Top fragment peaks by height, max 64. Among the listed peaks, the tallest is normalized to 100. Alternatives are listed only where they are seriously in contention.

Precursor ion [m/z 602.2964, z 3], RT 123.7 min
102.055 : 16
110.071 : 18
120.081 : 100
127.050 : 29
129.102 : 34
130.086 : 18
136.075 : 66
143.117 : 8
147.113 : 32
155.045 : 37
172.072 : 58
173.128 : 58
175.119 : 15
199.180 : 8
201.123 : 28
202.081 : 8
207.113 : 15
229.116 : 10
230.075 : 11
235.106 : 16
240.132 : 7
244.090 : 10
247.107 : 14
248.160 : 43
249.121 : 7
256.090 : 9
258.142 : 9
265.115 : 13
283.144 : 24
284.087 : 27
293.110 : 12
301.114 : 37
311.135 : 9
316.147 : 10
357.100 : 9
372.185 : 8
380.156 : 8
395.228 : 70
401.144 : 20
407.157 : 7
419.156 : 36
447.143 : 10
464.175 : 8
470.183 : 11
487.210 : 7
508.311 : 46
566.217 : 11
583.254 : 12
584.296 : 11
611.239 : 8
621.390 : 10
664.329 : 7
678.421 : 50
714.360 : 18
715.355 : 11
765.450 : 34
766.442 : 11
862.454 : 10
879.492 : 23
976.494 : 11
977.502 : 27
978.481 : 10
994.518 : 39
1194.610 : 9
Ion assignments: 120.081 F immonium; 395.228 y3; 136.075 Y immonium; 173.128 internal-SI-28; 172.072 b2; 678.421 y6; 508.311 y4; 248.160 y2; 994.518 y9; 155.045 b2-17; 301.114 b3; 129.102 y1-18; 765.450 y7; 147.113 y1; 201.123 internal-SI; 284.087 b3-17; 879.492 y8; 130.086 y1-17; 102.055 E immonium; 235.106 internal-FS; 207.113 internal-FS-28; 265.115 internal-EY-28; 583.254 a5; 293.110 internal-EY; 230.075 internal-DN; 244.090 internal-NE; 229.116 internal-ID; 316.147 internal-SID; 621.390 y5; 258.142 internal-SGL; 372.185 internal-NSGL; 464.175 b4; 202.081 internal-NS; 611.239 b5; 407.157 internal-NEY; 249.121 internal-FT; 240.132 internal-SGL-18
Top candidate: GNEYFSIDNSGLIFTK
Posterior probability: 99%
Precursor error: -0.3 ppm | Matched intensity: 73% | Bond coverage: 13 of 15 | Protein: Cadherin-5 (Cdh5, P55284) | Protein's organism: Mus musculus | Order not shown by the fragments: G1-N2, S6-I7

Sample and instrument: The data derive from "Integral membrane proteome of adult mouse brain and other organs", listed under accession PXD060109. Sample origin: Mus musculus. The sample: genotype: wild type; material: lung; extract: integral membrane fraction (carbonate-extracted); time: adult. The protease here was trypsin.